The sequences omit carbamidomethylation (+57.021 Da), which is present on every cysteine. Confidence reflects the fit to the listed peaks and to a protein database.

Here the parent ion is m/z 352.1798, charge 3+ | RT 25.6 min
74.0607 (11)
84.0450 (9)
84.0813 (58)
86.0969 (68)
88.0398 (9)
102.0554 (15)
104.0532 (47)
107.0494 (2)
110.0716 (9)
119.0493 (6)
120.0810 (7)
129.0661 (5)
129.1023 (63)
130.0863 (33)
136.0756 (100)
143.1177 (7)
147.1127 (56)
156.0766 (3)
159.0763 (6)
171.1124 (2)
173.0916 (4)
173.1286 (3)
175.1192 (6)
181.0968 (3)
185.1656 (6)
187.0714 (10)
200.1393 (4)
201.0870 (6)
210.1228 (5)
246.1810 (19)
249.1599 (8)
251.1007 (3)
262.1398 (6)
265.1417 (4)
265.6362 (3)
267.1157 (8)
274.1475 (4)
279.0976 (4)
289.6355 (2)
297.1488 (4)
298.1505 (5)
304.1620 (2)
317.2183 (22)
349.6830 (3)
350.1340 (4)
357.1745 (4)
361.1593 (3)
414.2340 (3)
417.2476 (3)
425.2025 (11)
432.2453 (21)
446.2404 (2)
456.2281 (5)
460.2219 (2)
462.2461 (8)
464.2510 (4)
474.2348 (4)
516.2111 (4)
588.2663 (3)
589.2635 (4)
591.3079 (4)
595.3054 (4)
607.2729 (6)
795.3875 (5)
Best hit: MKAEYDAVK - 0.99
Chemical formula: C46H75N11O15S
Theoretical neutral mass: 1053.5165 Da
Share of listed intensity explained: 70%
Protein match: Nesprin-3 (SYNE3, Q6ZMZ3)
Protein's organism: Homo sapiens
Measured neutral mass: 1053.518 Da
Matched peaks:
y1+ 147.1127
y1++ 74.0607
y2+ 246.1810
y3+ 317.2183
y4+ 432.2453
y5+ 595.3054
y7+ 795.3875
y8++ 462.2461
b4+ 460.2219
y1-H2O+ 129.1023
y1-NH3+ 130.0863
y4-H2O+ 414.2340
int(AV-CO) 143.1177
int(DA-CO) 159.0763
int(AV) 171.1124
int(AE-CO) 173.0916
int(DA) 187.0714
int(KA) 200.1393
int(AE) 201.0870
int(YD-CO) 251.1007
int(YD) 279.0976
int(YDA) 350.1340
immonium E-H2O 84.0450
immonium K-NH3 84.0813
immonium D 88.0398
immonium E 102.0554
immonium M 104.0532
immonium Y 136.0756

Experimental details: Sample: Homo sapiens. Sample conditions: material: peripheral blood mononuclear cell nuclear extract; treatment: none (nuclear proteome); extract: nuclear extract, FASP digest; method: label-free, SAX fractionation; fraction: SAX pH 8. Proteolytic enzyme: trypsin. Fragmentation mode: HCD.